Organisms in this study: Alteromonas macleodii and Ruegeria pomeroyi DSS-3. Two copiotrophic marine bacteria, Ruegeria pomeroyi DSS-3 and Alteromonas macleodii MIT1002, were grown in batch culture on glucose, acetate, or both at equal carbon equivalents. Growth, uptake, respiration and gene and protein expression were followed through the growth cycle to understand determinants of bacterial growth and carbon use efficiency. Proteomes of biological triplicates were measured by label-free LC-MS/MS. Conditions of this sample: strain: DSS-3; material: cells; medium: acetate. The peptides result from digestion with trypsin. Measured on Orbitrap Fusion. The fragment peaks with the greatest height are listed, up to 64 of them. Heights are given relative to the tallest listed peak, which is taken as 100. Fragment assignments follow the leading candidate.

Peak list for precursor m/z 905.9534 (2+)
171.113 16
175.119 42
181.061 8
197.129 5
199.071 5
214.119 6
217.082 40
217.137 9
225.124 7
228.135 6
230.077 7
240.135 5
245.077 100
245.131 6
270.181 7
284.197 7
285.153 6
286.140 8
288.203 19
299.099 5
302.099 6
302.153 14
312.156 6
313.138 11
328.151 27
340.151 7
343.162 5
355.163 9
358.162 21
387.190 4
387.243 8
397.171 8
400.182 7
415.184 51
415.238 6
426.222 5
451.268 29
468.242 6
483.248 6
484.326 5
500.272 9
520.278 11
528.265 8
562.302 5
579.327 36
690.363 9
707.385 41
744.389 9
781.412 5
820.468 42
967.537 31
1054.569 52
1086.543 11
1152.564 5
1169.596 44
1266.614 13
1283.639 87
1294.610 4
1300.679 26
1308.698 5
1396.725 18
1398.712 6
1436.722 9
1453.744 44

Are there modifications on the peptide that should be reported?
Modifications to report: none.

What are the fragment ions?
y1 175.119, y2 288.203, y3 451.268, y4 579.327, y5 707.385, y6 820.468, y7 967.537, y8 1054.569, y9 1169.596, y10 1283.639, y11 1396.725, y12 1453.744, b2 245.077, b3 358.162, b4 415.184, b5 528.265, y4-NH3 562.302, y5-NH3 690.363, y9-NH3 1152.564, y10-NH3 1266.614, y12-NH3 1436.722, b3-H2O 340.151, b4-H2O 397.171, a2 217.082, a4 387.190, a5 500.272, int LG 171.113, int LN 228.135, int ND 230.077, int LGL 284.197, int LND 343.162, int GLND 400.182

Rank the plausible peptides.
DELGLNDSFLQQYIR
Reliability: 0.99
Close rivals: none in contention

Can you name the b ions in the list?
b2, b3, b4 and b5.

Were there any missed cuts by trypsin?
Zero missed sites.

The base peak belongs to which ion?
It is b2 at m/z 245.077: the first 2 residues (DE), charge 1+.

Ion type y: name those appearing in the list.
y1, y2, y3, y4, y5, y6, y7, y8, y9, y10, y11 and y12.